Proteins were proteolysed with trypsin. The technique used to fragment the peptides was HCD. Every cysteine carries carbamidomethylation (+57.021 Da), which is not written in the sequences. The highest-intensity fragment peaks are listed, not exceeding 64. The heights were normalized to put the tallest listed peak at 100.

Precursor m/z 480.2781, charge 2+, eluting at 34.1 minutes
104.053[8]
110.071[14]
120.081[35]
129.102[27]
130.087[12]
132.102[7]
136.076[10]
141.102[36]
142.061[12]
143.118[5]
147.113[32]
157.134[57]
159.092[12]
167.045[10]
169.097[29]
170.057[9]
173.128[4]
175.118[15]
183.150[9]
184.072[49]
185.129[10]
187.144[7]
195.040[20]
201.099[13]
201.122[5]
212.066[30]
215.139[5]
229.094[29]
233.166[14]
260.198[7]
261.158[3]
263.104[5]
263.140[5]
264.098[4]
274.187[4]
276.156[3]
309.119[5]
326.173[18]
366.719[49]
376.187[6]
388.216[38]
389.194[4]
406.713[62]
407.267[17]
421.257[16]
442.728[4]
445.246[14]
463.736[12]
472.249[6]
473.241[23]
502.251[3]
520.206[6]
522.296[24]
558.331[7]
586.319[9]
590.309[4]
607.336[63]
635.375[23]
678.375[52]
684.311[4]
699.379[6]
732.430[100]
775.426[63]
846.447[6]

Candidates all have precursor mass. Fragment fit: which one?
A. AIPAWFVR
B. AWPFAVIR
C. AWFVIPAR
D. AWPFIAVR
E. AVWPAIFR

The peptide is AIPAWFVR (A). Matching the b and y ions to the spectrum gives 8 for A, 2 for B, 1 for C, 3 for D and 1 for E.

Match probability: 99%
Ion assignments: 120.08: immonium F, 157.13: a2, 159.09: immonium W, 175.12: y1, 185.13: b2, 274.19: y2, 388.22: y6^2, 421.26: y3, 590.31: y4-NH3, 607.34: y4, 678.38: y5, 775.43: y6
Apparently also in the isolation window: NNPLDFLK (2+, m/z 480.76): 147.11: y1, 229.09: b2, 260.20: y2, 407.27: y3, 522.30: y4, 635.38: y5, 732.43: y6